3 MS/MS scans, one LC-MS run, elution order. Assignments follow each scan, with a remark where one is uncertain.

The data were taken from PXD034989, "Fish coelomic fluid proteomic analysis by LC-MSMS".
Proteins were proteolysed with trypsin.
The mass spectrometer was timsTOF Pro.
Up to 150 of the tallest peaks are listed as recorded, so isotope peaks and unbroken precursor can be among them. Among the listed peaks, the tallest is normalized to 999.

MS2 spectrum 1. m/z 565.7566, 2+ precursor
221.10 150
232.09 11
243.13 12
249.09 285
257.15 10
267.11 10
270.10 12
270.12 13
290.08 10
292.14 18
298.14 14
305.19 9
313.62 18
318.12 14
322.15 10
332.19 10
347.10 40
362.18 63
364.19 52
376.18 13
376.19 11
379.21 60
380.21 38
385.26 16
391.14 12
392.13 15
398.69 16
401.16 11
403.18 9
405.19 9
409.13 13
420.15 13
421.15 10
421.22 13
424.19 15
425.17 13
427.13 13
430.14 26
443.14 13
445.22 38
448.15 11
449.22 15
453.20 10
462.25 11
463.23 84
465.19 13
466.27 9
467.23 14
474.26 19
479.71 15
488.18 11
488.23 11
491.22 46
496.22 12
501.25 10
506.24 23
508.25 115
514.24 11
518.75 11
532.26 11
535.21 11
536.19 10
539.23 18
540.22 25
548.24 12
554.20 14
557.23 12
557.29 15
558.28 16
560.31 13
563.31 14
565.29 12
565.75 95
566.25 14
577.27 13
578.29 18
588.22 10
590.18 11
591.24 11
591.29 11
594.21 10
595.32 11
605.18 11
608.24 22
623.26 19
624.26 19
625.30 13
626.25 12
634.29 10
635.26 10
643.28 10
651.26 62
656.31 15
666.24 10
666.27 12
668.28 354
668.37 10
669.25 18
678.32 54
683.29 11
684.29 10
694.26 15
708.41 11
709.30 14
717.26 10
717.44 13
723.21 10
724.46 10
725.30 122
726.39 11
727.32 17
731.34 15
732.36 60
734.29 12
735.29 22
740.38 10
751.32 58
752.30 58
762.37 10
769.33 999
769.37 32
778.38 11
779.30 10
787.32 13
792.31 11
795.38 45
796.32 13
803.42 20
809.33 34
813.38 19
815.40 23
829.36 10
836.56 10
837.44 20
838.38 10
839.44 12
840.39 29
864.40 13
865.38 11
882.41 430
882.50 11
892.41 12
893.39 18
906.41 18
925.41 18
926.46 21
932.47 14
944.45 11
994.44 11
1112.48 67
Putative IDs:
1) (pyro)-QHITC(cam)EGFR, probability 0.99
Modified residues: cyclisation to pyroglutamate on the N-terminus and carbamidomethylation on C5; Theoretical neutral mass: 1129.4975 Da; Mass error: +1.0 ppm; Backbone bonds with an ion: 6 of 8; Neutral mass: 1129.499 Da
Annotation: a2 221.10, b2 249.09, internal C(cam)EG 347.10, b3 362.18, y3 379.21, b4-H2O 445.22, internal TC(cam)EG 448.15, b4 463.23, y4-NH3 491.22, y4 508.25, precursor-NH3++ 557.23, b5 623.26, y5-NH3 651.26, y5 668.28, b6-H2O 734.29, b6-NH3 735.29, y6-H2O 751.32, b6 752.30, y6 769.33, b7 809.33, y7-H2O 864.40, y7-NH3 865.38, y7 882.41

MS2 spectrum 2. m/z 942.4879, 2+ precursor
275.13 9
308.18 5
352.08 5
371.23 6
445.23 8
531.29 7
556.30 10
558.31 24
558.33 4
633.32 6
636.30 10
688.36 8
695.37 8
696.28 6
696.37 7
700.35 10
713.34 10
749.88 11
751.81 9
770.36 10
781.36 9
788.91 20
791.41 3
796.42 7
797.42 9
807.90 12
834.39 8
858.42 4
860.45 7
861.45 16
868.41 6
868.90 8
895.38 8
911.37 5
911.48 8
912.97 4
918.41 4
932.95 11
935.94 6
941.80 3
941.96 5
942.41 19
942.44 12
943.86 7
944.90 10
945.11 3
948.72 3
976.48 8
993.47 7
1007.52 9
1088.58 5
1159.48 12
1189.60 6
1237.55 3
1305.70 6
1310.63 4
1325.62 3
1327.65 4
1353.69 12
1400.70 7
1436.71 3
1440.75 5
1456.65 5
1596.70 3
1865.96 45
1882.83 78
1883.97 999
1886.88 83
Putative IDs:
1) GLHHLHTIDLTDNELR, probability 0.60
Neutral mass: 1882.961 Da
Annotation: b4 445.23, y4 531.29, b5 558.31, b6 695.37, b6 isotope 696.37, y13++ 788.91, b7 796.42, y7 860.45, y10 1189.60, b12 1353.69, precursor 1883.97

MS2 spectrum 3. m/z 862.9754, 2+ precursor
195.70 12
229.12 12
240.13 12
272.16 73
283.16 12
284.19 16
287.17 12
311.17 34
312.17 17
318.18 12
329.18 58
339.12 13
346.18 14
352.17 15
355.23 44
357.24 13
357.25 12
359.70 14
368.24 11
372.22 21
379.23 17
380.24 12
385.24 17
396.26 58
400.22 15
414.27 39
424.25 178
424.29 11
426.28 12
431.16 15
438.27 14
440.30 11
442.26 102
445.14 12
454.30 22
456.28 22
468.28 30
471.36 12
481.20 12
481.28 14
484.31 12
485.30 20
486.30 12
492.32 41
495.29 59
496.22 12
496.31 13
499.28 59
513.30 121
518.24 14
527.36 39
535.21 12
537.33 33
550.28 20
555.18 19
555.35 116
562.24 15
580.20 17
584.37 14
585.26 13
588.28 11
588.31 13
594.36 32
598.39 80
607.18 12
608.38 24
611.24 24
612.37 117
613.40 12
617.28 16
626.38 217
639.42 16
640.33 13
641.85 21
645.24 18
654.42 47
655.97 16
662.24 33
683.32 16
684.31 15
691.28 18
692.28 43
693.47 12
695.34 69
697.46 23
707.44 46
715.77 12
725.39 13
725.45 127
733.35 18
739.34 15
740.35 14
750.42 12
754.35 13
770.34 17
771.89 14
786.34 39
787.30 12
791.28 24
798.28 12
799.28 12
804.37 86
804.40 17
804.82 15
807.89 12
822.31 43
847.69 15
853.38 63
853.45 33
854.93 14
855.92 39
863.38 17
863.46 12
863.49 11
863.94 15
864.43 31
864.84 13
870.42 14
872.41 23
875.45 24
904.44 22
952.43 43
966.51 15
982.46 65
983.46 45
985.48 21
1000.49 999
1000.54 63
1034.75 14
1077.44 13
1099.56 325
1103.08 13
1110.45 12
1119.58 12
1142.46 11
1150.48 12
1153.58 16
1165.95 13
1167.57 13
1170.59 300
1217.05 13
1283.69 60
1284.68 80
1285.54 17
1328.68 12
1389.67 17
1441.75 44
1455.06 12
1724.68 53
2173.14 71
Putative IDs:
1) GIISALAVPVLEEDGNK, probability 0.98
Modified residues: none; Theoretical neutral mass: 1723.9356 Da; Mass error: +0.4 ppm; Backbone bonds with an ion: 9 of 16; Neutral mass: 1723.936 Da
Annotation: internal ISA 272.16, b3 284.19, y3 318.18, internal ALAV 355.23, internal IISA 385.24, a5 414.27, b5-H2O 424.25, b5 442.26, b6-H2O 537.33, y10++ 550.28, b6 555.35, y5 562.24, a7 598.39, b7-H2O 608.38, b7 626.38, internal PVLEED 683.32, y6 691.28, a8 697.46, b8-H2O 707.44, b8 725.45, y7 804.37, y9 1000.49, y10 1099.56, y11 1170.59, y12 1283.69, y14 1441.75